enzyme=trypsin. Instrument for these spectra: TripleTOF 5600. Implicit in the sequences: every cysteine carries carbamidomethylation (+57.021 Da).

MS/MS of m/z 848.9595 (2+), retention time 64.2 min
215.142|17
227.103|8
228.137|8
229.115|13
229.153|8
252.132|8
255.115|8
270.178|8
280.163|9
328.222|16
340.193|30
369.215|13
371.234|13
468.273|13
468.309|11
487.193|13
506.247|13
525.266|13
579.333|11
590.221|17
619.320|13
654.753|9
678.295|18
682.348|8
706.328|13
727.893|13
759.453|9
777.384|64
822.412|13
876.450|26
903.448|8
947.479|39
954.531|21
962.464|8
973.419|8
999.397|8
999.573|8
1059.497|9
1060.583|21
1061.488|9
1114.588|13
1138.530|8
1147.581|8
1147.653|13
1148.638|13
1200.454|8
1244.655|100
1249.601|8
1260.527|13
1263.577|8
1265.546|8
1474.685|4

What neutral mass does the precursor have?
Take the m/z, subtract 1.00728, multiply what remains by 2, and you get 1695.904 Da.

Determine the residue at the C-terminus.
Lysine, i.e. K.

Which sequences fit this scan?
#1 ELPLPSIAVVGDQSSGK [0.99]

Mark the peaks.
215.142 a2, 340.193 b3, 369.215 internal PSIA, 506.247 y5, 678.295 y7, 727.893 y15++, 777.384 y8, 876.450 y9, 947.479 y10, 1060.583 y11, 1147.581 y12, 1244.655 y13

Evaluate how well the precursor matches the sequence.
Calc. m/z 848.9594, error +0.1 ppm.

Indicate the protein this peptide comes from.
Uncharacterized protein (LOC110536470, A0A8K9WT66), residues 73 to 89 (not unique: other genes encoding it, 5).

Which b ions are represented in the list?
b3.